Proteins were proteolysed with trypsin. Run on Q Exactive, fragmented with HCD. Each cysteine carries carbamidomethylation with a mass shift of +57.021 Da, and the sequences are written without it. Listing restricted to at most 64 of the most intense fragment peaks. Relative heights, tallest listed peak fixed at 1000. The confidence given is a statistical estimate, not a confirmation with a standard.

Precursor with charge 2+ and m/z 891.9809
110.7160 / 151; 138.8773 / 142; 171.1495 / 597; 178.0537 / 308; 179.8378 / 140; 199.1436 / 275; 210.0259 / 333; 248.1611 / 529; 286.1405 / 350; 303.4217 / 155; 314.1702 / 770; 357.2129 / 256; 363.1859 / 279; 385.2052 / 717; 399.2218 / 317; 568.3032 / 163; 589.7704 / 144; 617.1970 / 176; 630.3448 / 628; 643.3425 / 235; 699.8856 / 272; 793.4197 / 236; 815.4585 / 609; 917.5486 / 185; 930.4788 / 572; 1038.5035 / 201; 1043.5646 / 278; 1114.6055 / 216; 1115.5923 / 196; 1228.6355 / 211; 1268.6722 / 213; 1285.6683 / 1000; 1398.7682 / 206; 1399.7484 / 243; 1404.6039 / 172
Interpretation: VVDALGNAIDGKGPIDTK [very high]
Modifications: none | Theoretical neutral mass: 1781.9523 Da | Precursor mass error: -2.8 ppm | Explained intensity: 76% | Bonds covered: 12 of 17 | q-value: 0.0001 | Observed mass: 1781.947 Da | Order not shown by the fragments: G11-K12, G13-I15, T17-K18
Matched peaks:
m/z 248.1611: y2
m/z 363.1859: y3
m/z 630.3448: y6
m/z 815.4585: y8
m/z 930.4788: y9
m/z 1043.5646: y10
m/z 1114.6055: y11
m/z 1228.6355: y12
m/z 1285.6683: y13
m/z 643.3425: y13^2
m/z 1398.7682: y14
m/z 699.8856: y14^2
m/z 199.1436: b2
m/z 314.1702: b3
m/z 385.2052: b4
m/z 1268.6722: y13-NH3
m/z 568.3032: b12-H2O^2
m/z 171.1495: a2
m/z 357.2129: a4
m/z 286.1405: internal VDA
m/z 399.2218: internal VDAL